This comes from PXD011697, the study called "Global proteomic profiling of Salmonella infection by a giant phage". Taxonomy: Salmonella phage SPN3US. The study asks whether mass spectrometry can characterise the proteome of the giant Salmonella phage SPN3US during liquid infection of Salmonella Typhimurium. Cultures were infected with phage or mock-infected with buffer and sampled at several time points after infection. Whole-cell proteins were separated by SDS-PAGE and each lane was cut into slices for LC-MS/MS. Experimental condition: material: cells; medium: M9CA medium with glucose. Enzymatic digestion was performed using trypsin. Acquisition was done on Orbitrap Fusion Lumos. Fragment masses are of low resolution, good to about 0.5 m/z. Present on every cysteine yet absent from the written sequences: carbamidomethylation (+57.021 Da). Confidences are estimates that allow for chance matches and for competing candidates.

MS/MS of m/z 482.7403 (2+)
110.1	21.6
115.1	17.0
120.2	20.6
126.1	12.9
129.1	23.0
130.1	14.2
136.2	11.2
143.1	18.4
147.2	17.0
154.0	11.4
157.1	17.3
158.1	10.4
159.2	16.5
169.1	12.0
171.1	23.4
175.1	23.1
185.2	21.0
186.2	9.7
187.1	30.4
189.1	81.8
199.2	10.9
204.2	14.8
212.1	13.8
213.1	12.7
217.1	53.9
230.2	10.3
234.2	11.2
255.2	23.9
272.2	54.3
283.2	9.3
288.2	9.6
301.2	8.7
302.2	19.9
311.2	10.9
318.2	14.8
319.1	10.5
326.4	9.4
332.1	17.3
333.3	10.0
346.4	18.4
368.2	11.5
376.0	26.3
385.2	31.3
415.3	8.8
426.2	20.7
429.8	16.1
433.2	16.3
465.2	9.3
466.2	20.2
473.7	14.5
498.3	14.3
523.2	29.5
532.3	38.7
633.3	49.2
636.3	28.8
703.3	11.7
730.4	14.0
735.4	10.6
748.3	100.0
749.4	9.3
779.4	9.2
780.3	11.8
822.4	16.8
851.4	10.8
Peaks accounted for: 157.1 is y1-18, 175.1 is y1, 189.1 is a2, 217.1 is b2, 255.2 is y2-17, 272.2 is y2, 332.1 is b3, 368.2 is y3-17, 385.2 is y3, 433.2 is b4, 473.7 is prec-18(2+), 532.3 is y4, 633.3 is y5, 730.4 is y6-18, 748.3 is y6, 749.4 is y6 iso1
Best candidate: SEDTFIPR, probability 0.99
Mods: none
Formula: C42H65N11O15
Calculated monoisotopic mass: 963.4662 Da
Precursor mass error: -0.1 ppm
Cleavages seen: 6 of 7
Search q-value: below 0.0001
Precursor neutral mass: 963.466 Da